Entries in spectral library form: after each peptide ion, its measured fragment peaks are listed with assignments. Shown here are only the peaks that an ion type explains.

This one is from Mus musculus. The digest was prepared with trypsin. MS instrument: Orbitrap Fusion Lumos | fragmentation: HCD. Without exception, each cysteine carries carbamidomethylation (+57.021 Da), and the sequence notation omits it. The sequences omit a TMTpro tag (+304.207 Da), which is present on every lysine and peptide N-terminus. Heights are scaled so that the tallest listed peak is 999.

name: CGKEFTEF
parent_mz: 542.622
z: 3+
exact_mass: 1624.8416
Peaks
102.055 = 157 [E immonium]
120.081 = 999 [F immonium]
166.086 = 492 [y1]
203.103 = 114 [TE-CO internal]
213.087 = 58 [TE-H2O internal]
221.128 = 49 [FT-CO internal]
231.098 = 176 [TE internal]
231.113 = 349 [FT-H2O internal]
249.124 = 61 [FT internal]
277.119 = 357 [y2-H2O]
305.215 = 164 [tag ion]
465.246 = 101 [b1]
477.788 = 613 [b3²⁺]
522.267 = 107 [b2]
615.845 = 347 [b5²⁺]
657.363 = 170 [b6-H2O²⁺]
657.864 = 176 [b6-H2O²⁺ M+1]
666.369 = 139 [b6²⁺]
666.870 = 188 [b6²⁺ M+1]
730.891 = 84 [b7²⁺]
731.392 = 94 [b7²⁺ M+1]
Posterior probability: 99%